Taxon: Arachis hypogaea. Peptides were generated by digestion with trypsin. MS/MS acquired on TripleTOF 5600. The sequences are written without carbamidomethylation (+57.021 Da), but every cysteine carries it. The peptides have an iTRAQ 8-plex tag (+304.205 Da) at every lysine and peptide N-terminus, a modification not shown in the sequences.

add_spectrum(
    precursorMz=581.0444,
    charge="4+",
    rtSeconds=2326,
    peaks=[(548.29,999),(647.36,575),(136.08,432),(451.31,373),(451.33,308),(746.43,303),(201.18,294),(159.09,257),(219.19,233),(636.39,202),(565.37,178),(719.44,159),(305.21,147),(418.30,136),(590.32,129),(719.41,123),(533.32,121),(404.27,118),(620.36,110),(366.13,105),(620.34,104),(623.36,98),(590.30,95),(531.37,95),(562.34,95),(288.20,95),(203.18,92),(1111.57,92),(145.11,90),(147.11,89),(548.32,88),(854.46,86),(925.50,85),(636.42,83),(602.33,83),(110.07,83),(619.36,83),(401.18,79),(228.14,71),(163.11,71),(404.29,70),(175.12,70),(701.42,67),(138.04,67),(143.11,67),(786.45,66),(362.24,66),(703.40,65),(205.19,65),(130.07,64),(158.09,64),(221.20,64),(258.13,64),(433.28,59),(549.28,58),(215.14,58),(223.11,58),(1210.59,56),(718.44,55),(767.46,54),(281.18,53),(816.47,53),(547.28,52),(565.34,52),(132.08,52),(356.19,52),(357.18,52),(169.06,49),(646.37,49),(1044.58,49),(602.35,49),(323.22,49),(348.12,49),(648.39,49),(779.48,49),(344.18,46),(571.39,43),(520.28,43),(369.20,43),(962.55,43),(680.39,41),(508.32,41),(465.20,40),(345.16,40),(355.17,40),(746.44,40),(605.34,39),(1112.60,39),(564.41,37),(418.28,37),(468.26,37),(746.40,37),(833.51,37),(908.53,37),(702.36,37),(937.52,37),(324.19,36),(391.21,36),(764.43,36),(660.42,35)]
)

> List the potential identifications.
GADVVYSDVWASMGQK
Reliability: 99%

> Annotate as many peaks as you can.
548.29 b3, 647.36 b4, 136.08 Imm-Y, 451.31 y1, 159.09 Imm-W, 636.39 y3, 366.13 internal-YSD, 562.34 y2-NH3, 1111.57 b8, 854.46 y5, 925.50 y6, 619.36 y3-NH3, 401.18 internal-DVW, 362.24 b1, 718.44 a5, 547.28 y7-H2O++, 348.12 internal-YSD-H2O, 465.20 internal-VYSD, 746.44 b5

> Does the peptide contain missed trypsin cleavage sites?
Count: 0.

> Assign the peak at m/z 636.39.
The ion at m/z 636.39 is y3, corresponding to the last 3 residues (GQK), charge 1+.

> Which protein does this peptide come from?
ornithine carbamoyltransferase (Ahy_B06g086135, A0A444YWV9), residues 349 to 364.